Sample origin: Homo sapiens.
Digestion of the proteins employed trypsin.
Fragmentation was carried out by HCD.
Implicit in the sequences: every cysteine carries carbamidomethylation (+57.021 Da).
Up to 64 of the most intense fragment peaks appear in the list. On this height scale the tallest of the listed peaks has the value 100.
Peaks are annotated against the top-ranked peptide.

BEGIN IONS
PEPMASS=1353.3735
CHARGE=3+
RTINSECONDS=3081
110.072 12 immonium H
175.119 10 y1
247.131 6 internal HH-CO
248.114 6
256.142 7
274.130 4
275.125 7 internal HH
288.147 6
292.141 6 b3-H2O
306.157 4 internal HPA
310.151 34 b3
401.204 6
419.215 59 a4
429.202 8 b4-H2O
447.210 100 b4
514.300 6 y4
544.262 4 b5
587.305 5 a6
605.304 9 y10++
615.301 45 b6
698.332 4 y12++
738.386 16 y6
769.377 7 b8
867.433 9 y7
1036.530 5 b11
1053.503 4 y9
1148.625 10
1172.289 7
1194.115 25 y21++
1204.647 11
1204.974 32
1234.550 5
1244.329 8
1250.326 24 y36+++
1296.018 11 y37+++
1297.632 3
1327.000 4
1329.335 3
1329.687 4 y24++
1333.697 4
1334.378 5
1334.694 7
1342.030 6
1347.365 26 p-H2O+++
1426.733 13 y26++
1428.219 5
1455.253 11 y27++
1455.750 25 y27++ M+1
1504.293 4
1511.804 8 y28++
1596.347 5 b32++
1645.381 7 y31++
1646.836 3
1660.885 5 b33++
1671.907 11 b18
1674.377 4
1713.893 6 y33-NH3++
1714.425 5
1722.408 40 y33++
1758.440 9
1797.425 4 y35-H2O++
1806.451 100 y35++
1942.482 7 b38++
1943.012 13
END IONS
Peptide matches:
* ATHHPAPGPGLLGPPSAIPGLQNQQLLGERGEEHSPLER - highly likely, 90%
PTMs: none | Elemental formula: C177H281N55O55 | Mass error: +2.6 ppm | Explained intensity: 79% | Bond coverage: 18 of 38 | Protein match: Voltage-dependent L-type calcium channel subunit beta-3 (CACNB3, P54284) | Species: Homo sapiens | Order taken from the database: A1-T2, P7-G8, P9-L11, S16-I18, P19-L27, G28-E29, G31-E32, H34-S35, P36-E38